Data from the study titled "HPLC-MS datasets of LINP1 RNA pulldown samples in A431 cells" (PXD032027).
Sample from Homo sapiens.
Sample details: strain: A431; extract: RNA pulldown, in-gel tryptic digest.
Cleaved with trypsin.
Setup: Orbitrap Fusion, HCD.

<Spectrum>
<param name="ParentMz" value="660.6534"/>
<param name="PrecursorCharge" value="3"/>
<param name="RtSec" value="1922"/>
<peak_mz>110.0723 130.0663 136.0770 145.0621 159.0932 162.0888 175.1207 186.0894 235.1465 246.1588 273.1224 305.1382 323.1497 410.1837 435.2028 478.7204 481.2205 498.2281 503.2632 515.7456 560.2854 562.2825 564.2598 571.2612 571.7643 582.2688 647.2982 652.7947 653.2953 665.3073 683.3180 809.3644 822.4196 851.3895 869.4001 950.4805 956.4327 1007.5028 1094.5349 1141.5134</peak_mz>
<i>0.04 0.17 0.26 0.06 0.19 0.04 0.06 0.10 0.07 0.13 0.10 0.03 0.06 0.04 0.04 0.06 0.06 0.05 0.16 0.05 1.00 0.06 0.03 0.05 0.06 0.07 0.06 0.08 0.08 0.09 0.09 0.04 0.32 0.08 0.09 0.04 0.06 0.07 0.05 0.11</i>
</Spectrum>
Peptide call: SADVQGQEKM[+15.9949]DVTAQEAR selected as M+1
Confidence in the match: likely
Marked peaks:
m/z 175.1207: y1
m/z 246.1588: y2
m/z 503.2632: y4
m/z 652.7947: b12 2+
m/z 653.2953: b12 2+ isotope